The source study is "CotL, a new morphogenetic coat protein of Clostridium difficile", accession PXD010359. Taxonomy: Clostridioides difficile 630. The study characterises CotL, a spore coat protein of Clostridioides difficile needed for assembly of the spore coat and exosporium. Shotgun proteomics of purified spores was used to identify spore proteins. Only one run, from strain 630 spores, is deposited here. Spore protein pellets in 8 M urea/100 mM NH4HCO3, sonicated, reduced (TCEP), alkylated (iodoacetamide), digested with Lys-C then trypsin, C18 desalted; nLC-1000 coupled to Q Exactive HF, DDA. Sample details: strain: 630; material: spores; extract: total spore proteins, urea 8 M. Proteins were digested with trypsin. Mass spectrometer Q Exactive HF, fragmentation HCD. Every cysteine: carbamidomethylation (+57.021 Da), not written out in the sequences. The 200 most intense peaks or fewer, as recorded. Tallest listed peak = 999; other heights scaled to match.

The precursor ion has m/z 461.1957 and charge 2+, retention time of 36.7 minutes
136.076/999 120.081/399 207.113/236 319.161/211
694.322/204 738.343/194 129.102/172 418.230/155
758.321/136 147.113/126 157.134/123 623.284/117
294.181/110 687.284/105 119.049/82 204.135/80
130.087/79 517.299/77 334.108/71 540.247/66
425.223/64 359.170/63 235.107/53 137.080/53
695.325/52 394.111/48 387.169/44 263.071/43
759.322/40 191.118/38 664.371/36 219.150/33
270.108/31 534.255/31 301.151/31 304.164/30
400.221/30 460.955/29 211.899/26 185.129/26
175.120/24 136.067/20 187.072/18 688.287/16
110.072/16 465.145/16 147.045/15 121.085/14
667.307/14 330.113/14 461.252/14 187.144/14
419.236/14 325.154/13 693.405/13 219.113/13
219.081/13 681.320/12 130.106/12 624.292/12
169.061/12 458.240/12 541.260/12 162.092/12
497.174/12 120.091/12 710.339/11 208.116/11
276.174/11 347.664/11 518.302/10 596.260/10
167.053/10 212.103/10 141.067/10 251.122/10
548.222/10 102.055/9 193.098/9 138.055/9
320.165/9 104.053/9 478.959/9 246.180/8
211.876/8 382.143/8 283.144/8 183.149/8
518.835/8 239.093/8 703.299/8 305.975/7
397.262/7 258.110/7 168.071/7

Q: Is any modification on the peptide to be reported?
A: Yes, it carries oxidation on M3.

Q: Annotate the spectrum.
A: 147.11 (y1+); 294.18 (y2+); 425.22 (y3+); 540.25 (y4+); 687.28 (y5+); 758.32 (y6+); 235.11 (b2+); 382.14 (b3+); 497.17 (b4+); 129.10 (y1-H2O+); 130.09 (y1-NH3+); 623.28 (y5-CH4SO+); 694.32 (y6-CH4SO+); 207.11 (a2+); 219.08 (int AM(ox)); 263.07 (int M(ox)D); 334.11 (int AM(ox)D); 394.11 (int M(ox)DM); 465.15 (int AM(ox)DM); 104.05 (imm M); 120.08 (imm F); 136.08 (imm Y); 121.09 (imm F M+1); 130.11 (y1-H2O+ M+1); 137.08 (imm Y M+1); 208.12 (a2+ M+1); 624.29 (y5-CH4SO+ M+1); 688.29 (y5+ M+1); 695.33 (y6-CH4SO+ M+1); 759.32 (y6+ M+1)

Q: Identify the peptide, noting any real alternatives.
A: YAM(ox)DMFK 0.99